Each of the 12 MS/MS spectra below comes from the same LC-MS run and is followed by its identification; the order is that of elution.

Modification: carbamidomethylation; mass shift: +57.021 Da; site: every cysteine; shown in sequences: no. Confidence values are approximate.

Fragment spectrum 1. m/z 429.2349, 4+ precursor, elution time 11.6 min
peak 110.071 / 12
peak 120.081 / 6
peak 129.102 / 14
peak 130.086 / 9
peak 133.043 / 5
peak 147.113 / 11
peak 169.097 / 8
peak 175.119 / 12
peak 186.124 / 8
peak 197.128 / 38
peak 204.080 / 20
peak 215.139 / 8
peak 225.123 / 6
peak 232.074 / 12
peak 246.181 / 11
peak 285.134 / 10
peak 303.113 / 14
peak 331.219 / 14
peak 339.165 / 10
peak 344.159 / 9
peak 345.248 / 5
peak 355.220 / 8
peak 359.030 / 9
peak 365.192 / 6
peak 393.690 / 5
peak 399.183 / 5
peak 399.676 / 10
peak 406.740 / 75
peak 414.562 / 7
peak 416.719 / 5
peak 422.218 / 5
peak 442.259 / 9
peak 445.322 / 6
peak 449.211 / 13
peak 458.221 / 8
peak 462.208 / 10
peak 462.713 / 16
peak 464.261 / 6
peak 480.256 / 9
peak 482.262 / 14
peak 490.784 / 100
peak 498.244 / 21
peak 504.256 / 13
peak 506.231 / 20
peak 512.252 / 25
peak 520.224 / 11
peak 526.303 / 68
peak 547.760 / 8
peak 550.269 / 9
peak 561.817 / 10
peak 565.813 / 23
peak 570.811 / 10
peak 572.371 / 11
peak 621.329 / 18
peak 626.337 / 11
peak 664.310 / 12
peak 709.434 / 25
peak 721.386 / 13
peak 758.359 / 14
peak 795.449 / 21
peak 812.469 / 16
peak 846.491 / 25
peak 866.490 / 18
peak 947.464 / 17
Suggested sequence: ELNVQHFHHQVVVK, probability 99%
Calculated monoisotopic mass: 1712.9111 Da
Bonds covered: 7 of 13
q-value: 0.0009
Explained peaks: 709.434 [y6], 846.491 [y7], 565.813 [y9^2], 621.329 [y10-NH3^2], 129.102 [y1-H2O], 110.071 [immonium H], 572.371 [y5], 246.181 [y2], 147.113 [y1], 339.165 [b3-H2O], 130.086 [y1-NH3], 215.139 [a2], 355.220 [y6^2], 225.123 [b2-H2O], 120.081 [immonium F], 345.248 [y3]

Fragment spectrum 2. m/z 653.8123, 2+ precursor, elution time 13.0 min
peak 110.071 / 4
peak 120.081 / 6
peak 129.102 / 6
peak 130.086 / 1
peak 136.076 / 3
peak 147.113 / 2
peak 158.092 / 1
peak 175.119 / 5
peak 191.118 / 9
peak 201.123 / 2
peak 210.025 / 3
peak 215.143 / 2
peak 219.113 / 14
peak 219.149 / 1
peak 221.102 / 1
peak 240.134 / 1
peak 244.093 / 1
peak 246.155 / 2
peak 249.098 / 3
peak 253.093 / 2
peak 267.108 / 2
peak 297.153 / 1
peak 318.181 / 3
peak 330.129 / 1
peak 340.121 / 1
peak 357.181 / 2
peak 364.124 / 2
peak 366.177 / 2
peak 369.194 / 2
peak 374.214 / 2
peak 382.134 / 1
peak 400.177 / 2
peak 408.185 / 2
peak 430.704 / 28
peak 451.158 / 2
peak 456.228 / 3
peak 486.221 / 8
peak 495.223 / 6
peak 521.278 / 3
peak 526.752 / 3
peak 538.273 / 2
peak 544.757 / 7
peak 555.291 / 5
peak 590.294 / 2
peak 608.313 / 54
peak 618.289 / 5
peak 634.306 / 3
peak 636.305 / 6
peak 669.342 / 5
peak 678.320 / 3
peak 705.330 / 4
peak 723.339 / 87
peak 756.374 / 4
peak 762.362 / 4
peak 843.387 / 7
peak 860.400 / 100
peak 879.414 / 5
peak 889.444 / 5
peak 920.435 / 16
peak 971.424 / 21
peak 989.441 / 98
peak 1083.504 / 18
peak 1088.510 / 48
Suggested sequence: AFVEHDSFQAR, probability 99%
Calculated monoisotopic mass: 1305.6102 Da
Bonds covered: 10 of 10
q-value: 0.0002
Explained peaks: 860.400 [y7], 989.441 [y8], 723.339 [y6], 608.313 [y5], 1088.510 [y9], 430.704 [y7^2], 971.424 [y8-H2O], 219.113 [b2], 191.118 [a2], 486.221 [y8-H2O^2], 544.757 [y9^2], 495.223 [y8^2], 120.081 [immonium F], 618.289 [y10^2], 175.119 [y1], 110.071 [immonium H], 705.330 [y6-H2O], 521.278 [y4], 318.181 [b3], 249.098 [int(EH-H2O)], 253.093 [int(HD)], 246.155 [y2], 267.108 [int(EH)], 374.214 [y3], 366.177 [int(VEH)], 364.124 [int(EHD-H2O)], 382.134 [int(EHD)], 158.092 [y1-NH3], 340.121 [int(HDS)]

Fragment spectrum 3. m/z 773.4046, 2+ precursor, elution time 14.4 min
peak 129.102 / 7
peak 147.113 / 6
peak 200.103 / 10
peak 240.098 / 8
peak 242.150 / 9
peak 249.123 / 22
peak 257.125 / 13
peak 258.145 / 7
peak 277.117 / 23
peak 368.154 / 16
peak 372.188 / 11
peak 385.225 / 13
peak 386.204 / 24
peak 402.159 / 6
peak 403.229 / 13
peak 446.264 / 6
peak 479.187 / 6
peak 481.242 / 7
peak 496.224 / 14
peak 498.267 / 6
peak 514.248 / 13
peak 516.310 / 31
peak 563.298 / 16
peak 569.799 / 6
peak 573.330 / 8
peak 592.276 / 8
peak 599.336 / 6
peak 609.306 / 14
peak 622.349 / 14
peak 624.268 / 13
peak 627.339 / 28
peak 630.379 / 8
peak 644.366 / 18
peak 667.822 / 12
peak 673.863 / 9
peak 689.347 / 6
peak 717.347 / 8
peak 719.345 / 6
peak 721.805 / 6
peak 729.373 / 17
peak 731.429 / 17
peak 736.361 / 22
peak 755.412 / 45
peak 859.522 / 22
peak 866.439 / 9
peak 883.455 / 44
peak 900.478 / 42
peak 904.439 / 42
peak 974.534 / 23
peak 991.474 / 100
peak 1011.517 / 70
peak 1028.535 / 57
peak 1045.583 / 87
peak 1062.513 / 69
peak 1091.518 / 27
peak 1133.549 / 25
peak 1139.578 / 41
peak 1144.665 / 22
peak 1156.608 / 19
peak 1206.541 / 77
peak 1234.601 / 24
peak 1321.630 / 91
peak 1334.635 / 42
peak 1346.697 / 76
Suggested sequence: AQSDVADKTIAEGIK, probability 98%
Calculated monoisotopic mass: 1544.8046 Da
Bonds covered: 9 of 14
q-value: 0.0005
Explained peaks: 1045.583 [y10], 1346.697 [y13], 1011.517 [b10-H2O], 974.534 [y9], 1144.665 [y11], 859.522 [y8], 731.429 [y7], 729.373 [y14-NH3^2], 200.103 [b2], 673.863 [y13^2], 630.379 [y6], 129.102 [y1-H2O], 147.113 [y1], 446.264 [y4], 402.159 [b4]

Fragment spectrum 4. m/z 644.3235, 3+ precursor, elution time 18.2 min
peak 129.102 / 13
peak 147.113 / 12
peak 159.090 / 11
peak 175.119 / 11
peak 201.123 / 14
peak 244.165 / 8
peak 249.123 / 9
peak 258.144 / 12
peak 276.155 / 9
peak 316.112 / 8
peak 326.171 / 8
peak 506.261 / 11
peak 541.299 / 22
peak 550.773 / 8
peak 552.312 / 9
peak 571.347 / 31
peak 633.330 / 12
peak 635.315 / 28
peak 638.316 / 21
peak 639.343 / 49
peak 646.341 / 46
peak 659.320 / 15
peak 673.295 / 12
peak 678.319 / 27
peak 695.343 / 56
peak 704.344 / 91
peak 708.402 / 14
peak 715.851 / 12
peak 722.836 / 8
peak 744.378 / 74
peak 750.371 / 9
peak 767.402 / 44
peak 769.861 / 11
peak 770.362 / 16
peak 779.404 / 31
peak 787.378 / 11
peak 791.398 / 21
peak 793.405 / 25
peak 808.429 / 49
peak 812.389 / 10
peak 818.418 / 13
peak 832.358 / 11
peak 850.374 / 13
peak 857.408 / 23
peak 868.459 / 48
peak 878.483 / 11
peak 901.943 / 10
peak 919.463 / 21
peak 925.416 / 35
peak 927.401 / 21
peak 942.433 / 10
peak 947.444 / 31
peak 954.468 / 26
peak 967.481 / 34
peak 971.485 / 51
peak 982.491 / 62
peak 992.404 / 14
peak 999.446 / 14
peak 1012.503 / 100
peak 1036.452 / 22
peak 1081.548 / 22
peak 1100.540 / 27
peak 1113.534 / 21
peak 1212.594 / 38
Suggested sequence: QSEVGLVRDPATGDMVEK, probability 99%
Calculated monoisotopic mass: 1929.9466 Da
Bonds covered: 10 of 17
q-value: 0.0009
Explained peaks: 704.344 [b14-H2O^2], 744.378 [y14^2], 967.481 [b9-NH3], 947.444 [y9], 678.319 [y6], 1081.548 [b10], 638.316 [p-H2O^3], 770.362 [b15-NH3^2], 659.320 [y12^2], 129.102 [y1-H2O], 147.113 [y1], 715.851 [y13^2], 258.144 [y2-H2O], 506.261 [y4], 769.861 [b15-H2O^2], 901.943 [y17^2], 276.155 [y2]

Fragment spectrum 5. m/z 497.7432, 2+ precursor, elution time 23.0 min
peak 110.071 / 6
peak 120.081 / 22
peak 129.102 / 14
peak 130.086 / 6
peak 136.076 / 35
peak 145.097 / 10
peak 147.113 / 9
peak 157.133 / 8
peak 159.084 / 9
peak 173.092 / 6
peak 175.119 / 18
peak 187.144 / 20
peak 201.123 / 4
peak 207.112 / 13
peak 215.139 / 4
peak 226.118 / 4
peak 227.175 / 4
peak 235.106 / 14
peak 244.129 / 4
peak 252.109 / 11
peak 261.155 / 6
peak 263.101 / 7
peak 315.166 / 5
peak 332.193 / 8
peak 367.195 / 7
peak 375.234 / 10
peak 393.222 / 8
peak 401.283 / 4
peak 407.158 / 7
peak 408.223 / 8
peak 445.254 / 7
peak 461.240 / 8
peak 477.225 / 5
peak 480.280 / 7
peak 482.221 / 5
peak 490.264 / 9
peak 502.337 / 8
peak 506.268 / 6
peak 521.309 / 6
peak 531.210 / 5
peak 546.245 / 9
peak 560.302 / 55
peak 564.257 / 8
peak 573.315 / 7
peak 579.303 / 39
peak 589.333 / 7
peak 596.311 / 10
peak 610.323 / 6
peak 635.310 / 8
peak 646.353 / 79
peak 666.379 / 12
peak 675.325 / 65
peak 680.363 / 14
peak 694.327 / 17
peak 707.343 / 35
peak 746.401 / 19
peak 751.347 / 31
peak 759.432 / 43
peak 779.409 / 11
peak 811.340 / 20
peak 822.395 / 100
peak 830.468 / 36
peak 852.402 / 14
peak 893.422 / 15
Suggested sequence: AATGDWAFR, probability 99%
Calculated monoisotopic mass: 993.4668 Da
Bonds covered: 6 of 8
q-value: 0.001
Explained peaks: 579.303 [y4], 751.347 [y6], 120.081 [immonium F], 175.119 [y1], 694.327 [y5], 852.402 [y7], 393.222 [y3], 226.118 [b3-H2O], 244.129 [b3]

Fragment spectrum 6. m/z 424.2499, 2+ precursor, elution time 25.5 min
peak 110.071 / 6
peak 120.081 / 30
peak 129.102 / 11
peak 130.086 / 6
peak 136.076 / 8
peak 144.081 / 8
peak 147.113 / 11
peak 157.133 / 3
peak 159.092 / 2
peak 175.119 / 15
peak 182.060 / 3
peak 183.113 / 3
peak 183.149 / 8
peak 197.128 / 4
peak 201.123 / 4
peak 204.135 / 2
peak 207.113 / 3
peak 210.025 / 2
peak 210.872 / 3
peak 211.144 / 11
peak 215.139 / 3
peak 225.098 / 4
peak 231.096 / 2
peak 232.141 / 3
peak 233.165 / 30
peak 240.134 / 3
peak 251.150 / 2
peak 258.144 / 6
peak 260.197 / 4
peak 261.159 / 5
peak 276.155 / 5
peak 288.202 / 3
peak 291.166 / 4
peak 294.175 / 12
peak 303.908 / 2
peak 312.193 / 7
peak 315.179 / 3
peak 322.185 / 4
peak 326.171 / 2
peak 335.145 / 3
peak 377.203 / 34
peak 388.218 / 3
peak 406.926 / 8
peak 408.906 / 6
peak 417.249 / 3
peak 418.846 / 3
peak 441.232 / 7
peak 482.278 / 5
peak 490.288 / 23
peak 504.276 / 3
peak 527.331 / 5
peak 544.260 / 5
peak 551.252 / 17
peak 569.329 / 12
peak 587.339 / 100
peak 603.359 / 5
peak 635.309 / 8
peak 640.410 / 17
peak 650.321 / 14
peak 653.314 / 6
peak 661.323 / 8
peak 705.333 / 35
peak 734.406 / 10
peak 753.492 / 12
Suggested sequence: LFPLTEK, probability 99%
Calculated monoisotopic mass: 846.4851 Da
Bonds covered: 6 of 6
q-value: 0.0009
Explained peaks: 587.339 [y5], 377.203 [y3], 120.081 [immonium F], 233.165 [a2], 490.288 [y4], 569.329 [y5-H2O], 294.175 [y5^2], 147.113 [y1], 211.144 [int(PL)], 129.102 [y1-H2O], 734.406 [y6], 183.149 [int(PL-CO)], 441.232 [int(PLTE)], 312.193 [int(PLT)], 130.086 [y1-NH3], 258.144 [y2-H2O], 261.159 [b2], 276.155 [y2], 197.128 [int(LT-H2O)], 215.139 [int(LT)], 231.096 [int(TE)]

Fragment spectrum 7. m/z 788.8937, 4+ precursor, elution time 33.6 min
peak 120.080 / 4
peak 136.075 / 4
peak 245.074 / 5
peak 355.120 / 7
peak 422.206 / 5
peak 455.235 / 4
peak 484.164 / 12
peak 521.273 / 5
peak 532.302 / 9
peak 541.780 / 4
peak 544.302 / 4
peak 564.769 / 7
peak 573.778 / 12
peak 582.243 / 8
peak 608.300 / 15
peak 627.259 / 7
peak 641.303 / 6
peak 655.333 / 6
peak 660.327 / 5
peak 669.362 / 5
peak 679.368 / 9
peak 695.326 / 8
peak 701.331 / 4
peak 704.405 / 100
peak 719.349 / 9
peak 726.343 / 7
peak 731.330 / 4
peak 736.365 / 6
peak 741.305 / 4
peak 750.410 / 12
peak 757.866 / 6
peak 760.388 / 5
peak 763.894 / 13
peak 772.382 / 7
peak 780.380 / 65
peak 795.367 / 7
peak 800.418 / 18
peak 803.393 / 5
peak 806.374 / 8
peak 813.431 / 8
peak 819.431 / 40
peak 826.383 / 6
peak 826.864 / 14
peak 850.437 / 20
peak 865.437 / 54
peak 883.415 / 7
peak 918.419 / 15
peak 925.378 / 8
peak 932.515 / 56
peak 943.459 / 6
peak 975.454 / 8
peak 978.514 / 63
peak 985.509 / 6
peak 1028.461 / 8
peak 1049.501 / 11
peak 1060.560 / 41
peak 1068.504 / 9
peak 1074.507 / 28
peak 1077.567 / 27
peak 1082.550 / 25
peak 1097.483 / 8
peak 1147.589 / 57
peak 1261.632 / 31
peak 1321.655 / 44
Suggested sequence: AVQDNKFDGVKPNIVAYFPGQGAQSVGM[Oxidation]AK, probability 90%
Calculated monoisotopic mass: 3151.5761 Da
Bonds covered: 12 of 29
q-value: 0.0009
Explained peaks: 1074.507 [b10], 1082.550 [y12-CH4SO], 800.418 [y9-CH4SO], 608.300 [y6], 918.419 [b8], 763.894 [b14^2], 573.778 [y12^2], 1049.501 [y11], 719.349 [y7-NH3], 813.431 [b15^2], 975.454 [b9], 564.769 [y12-H2O^2], 736.365 [y7], 803.393 [b7], 521.273 [y5], 422.206 [y4], 136.075 [immonium Y], 544.302 [y6-CH4SO], 120.080 [immonium F], 541.780 [y12-CH4SO^2]

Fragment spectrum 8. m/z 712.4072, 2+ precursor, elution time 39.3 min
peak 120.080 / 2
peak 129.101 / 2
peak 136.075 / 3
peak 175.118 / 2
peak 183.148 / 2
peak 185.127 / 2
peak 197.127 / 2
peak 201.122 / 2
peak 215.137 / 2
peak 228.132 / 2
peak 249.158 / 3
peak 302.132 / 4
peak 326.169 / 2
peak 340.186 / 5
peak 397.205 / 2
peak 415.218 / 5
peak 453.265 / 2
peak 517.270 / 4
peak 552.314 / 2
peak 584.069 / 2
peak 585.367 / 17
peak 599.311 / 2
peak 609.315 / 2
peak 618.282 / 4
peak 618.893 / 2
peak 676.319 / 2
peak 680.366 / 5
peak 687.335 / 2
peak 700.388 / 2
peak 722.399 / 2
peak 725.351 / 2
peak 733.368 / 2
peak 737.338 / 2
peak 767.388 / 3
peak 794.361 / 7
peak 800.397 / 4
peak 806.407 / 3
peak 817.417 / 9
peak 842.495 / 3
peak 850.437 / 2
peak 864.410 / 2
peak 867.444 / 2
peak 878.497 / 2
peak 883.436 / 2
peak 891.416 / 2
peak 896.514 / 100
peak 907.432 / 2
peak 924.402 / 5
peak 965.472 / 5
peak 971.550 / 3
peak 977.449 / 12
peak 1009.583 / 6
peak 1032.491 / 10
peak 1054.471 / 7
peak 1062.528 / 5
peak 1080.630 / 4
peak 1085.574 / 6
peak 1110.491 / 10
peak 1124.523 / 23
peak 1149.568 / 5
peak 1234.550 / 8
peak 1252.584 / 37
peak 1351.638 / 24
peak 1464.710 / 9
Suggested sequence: LTEALPVDSPLLR, probability 99%
Calculated monoisotopic mass: 1422.8082 Da
Bonds covered: 7 of 12
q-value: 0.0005
Explained peaks: 896.514 [y8], 585.367 [y5], 415.218 [b4], 1080.630 [y10], 302.132 [int(TEA)], 700.388 [y6], 215.137 [b2], 609.315 [int(PVDSPL)], 878.497 [y8-H2O], 175.118 [y1], 326.169 [b3-H2O], 397.205 [b4-H2O], 197.127 [b2-H2O]

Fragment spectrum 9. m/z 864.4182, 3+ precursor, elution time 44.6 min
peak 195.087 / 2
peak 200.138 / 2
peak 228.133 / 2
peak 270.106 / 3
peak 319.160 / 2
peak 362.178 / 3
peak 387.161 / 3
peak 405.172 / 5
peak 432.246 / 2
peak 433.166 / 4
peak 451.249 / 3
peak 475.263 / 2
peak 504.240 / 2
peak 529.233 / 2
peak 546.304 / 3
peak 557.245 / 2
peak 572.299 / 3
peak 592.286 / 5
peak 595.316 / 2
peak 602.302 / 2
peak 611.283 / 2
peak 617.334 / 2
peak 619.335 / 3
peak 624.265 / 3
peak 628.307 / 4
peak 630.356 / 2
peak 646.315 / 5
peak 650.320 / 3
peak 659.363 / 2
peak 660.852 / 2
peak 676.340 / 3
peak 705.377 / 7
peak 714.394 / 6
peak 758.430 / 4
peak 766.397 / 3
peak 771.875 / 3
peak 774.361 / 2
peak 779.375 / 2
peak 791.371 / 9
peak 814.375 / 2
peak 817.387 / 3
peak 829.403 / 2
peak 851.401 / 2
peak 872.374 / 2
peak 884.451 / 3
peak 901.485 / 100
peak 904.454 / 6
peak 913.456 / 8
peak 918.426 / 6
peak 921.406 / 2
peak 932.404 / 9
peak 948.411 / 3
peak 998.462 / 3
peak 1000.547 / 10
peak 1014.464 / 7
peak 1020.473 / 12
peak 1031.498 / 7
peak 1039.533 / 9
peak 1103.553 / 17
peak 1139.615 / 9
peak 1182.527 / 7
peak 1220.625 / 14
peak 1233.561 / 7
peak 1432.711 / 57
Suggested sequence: NIAM[Oxidation]TVGNDVQPDGYVPVICGLSR, probability 90%
Calculated monoisotopic mass: 2590.2520 Da
Bonds covered: 12 of 23
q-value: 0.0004
Explained peaks: 901.485 [y8], 1432.711 [y13], 1220.625 [y11], 1000.547 [y9], 932.404 [b9], 1031.498 [b10], 1014.464 [b10-NH3], 705.377 [y6], 592.286 [y5], 646.315 [b6], 628.307 [b6-H2O], 433.166 [int(PDGY)], 771.875 [y14-H2O^2], 451.249 [y8^2], 884.451 [y8-NH3], 817.387 [b8], 270.106 [int(PDG)], 228.133 [b2], 602.302 [y11-NH3^2], 432.246 [y4], 529.233 [b5-H2O], 200.138 [a2]

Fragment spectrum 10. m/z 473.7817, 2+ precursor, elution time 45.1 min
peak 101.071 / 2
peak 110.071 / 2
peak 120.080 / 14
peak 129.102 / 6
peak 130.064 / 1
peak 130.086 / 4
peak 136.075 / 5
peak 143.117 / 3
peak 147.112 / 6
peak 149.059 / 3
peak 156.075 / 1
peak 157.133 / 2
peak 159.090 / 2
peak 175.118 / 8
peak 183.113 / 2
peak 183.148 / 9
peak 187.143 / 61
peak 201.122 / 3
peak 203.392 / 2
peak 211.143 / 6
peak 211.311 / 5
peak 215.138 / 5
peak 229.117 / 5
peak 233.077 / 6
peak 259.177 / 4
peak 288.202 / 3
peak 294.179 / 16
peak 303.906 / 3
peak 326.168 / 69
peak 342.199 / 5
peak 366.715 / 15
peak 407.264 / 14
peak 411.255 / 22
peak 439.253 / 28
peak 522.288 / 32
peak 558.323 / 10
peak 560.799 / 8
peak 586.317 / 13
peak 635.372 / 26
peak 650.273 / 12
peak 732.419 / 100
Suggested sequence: TLPLDIFK, probability 99%
Calculated monoisotopic mass: 945.5535 Da
Bonds covered: 6 of 7
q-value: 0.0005
Explained peaks: 732.419 [y6], 326.168 [int(PLD)], 187.143 [a2], 522.288 [y4], 439.253 [int(LPLD)], 635.372 [y5], 294.179 [y2], 366.715 [y6^2], 120.080 [immonium F], 407.264 [y3], 586.317 [int(PLDIF)], 183.148 [int(LP-CO)], 147.112 [y1], 211.143 [int(LP)], 129.102 [y1-H2O], 215.138 [b2], 229.117 [int(LD)], 342.199 [int(LDI)], 130.086 [y1-NH3], 201.122 [int(LD-CO)]

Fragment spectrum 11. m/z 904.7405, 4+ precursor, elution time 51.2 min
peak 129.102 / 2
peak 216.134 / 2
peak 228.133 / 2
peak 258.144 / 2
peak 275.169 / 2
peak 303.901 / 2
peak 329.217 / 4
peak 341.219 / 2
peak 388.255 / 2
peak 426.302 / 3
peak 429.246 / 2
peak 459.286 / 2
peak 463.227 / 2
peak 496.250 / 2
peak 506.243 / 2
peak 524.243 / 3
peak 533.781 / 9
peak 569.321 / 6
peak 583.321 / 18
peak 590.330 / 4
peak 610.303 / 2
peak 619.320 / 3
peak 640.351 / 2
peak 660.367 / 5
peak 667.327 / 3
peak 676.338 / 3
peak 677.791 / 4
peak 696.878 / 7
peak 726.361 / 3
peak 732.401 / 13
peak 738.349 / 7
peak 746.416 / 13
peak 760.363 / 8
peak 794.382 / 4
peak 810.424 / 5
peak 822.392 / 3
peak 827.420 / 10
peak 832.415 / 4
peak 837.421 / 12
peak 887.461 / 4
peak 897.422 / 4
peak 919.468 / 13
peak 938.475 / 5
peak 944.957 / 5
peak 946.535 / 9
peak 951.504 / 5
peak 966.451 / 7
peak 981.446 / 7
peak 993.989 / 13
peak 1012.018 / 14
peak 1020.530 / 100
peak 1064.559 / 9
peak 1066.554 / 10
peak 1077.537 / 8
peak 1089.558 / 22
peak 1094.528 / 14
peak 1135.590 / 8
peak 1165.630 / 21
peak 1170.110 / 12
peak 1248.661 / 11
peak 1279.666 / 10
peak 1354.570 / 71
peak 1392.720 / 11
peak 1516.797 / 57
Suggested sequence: SKIPEHVFQVINALPTSTHPMTQLSIGVMALQK, probability 90%
Calculated monoisotopic mass: 3614.9317 Da
Bonds covered: 15 of 32
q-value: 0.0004
Explained peaks: 1020.530 [y19^2], 1516.797 [y14], 1165.630 [b10], 583.321 [b10^2], 1012.018 [y19-NH3^2], 732.401 [b13^2], 746.416 [y7], 1066.554 [b9], 533.781 [b9^2], 946.535 [y9], 696.878 [b12^2], 738.349 [int(PEHVFQ)], 810.424 [b22^3], 590.330 [y5], 329.217 [b3], 524.243 [int(PTSTH)], 388.255 [y3], 459.286 [y4], 216.134 [b2], 341.219 [int(QVI)], 275.169 [y2], 258.144 [y2-NH3], 228.133 [int(QV)], 463.227 [int(PEHV)], 129.102 [y1-H2O]

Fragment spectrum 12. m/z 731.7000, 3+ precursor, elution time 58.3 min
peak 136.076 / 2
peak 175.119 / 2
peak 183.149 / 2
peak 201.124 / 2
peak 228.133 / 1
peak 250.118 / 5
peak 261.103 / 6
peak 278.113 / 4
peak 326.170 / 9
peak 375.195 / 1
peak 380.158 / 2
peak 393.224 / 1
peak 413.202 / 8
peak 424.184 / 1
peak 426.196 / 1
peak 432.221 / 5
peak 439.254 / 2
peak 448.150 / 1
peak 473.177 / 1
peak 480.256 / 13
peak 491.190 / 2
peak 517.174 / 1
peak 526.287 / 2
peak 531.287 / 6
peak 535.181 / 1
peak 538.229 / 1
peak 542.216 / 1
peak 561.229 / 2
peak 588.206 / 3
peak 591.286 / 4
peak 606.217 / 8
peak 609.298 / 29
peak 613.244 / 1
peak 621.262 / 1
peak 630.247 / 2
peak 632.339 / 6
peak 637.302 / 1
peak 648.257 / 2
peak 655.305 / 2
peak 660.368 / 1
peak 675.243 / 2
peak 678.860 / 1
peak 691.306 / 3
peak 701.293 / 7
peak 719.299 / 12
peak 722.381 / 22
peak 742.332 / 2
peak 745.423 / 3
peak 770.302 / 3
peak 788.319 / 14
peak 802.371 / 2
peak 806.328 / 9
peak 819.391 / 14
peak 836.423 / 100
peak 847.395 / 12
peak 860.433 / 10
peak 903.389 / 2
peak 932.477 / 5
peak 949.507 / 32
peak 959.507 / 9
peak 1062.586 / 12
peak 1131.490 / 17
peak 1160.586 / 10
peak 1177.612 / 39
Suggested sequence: ASM[Oxidation]GQDISPIDLINIESFAR, probability 99%
Calculated monoisotopic mass: 2192.0783 Da
Bonds covered: 14 of 19
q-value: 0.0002
Explained peaks: 836.423 [y7], 1177.612 [y10], 949.507 [y8], 609.298 [y5], 722.381 [y6], 1131.490 [b11], 819.391 [y7-NH3], 788.319 [b8-H2O], 480.256 [y4], 1062.586 [y9], 719.299 [b7], 1160.586 [y10-NH3], 326.170 [int(PID)], 806.328 [b8], 413.202 [int(DISP)], 606.217 [b6], 701.293 [b7-H2O], 932.477 [y8-NH3], 278.113 [a3], 591.286 [y5-H2O], 691.306 [a7], 588.206 [b6-H2O], 439.254 [int(PIDL)], 742.332 [b8-CH4SO], 903.389 [b9], 655.305 [b7-CH4SO], 491.190 [b5], 201.124 [int(IS)], 175.119 [y1], 448.150 [int(M[Oxidation]GQD)], 473.177 [b5-H2O], 542.216 [b6-CH4SO], 228.133 [int(IN)], 393.224 [y3]

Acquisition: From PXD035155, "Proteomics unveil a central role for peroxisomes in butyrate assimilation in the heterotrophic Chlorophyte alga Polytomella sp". Source organism: Polytomella sp. SAG 198.80. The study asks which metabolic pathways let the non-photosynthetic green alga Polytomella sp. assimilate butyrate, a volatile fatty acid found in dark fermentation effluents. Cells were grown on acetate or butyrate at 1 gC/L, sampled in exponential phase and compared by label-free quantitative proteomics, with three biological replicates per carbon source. The sample: strain: SAG 198.80; material: cells; medium: HAP medium with acetate (1 gC/L); time: exponential growth phase. Cleavage enzyme: trypsin. Spectra from Q Exactive HF.